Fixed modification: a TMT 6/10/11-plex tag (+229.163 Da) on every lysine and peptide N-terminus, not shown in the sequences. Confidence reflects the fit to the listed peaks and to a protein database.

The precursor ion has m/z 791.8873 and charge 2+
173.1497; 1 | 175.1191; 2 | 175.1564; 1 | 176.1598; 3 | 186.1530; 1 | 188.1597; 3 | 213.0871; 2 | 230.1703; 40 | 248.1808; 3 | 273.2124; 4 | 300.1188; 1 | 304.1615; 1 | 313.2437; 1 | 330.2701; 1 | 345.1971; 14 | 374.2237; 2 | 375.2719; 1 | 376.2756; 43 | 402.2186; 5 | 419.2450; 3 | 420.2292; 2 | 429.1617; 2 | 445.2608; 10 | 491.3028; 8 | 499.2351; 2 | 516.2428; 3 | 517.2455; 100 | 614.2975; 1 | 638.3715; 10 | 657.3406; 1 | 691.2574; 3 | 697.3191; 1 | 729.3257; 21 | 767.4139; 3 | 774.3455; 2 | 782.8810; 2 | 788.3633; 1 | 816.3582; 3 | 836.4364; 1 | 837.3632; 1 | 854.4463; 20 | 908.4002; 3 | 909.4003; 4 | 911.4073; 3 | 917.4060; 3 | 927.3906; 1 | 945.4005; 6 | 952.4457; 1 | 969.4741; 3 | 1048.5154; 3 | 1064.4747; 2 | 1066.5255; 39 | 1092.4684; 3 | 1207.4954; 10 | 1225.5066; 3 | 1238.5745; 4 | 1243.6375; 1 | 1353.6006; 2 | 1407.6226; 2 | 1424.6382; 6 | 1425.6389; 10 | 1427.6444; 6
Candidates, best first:
  DGDPDSEFDK, near certain
Modified residues: only the fixed ones | Formula: C62[13C]8H105N13[15N]2O26 | Error: +2.3 ppm | Bond coverage: 9 of 9 | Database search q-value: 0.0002 | Source protein: peptidylprolyl isomerase (zda, Q7K3D4) | Protein positions: 226-235 | Protein's organism: Drosophila melanogaster | Neutral mass: 1581.760 Da | Order not fixed by the main ion series: none
Identified fragments: 213.0871 is int. DP | 230.1703 is whole tag | 300.1188 is int. PDS | 345.1971 is b1 | 374.2237 is a2 | 376.2756 is y1 | 402.2186 is b2 | 429.1617 is int. PDSE | 491.3028 is y2 | 499.2351 is b3-H2O | 517.2455 is b3 | 614.2975 is b4 | 638.3715 is y3 | 691.2574 is int. PDSEFD | 729.3257 is b5 | 767.4139 is y4 | 782.8810 is parent-H2O 2+ | 788.3633 is a6 | 816.3582 is b6 | 836.4364 is y5-H2O | 854.4463 is y5 | 917.4060 is a7 | 927.3906 is b7-H2O | 945.4005 is b7 | 952.4457 is y6-NH3 | 969.4741 is y6 | 1048.5154 is y7-H2O | 1064.4747 is a8 | 1066.5255 is y7 | 1092.4684 is b8 | 1207.4954 is b9 | 1238.5745 is y9

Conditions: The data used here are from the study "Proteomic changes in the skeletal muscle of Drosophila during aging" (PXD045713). The sample was obtained from Drosophila melanogaster. Sample details: run type: fraction series; strain: w1118; material: thorax (skeletal muscle), male; mixed conditions: age 1 week and 8 weeks; fraction: 15. Digestion enzyme: trypsin. Mass spectrometer: Orbitrap Fusion. Fragmentation method: HCD.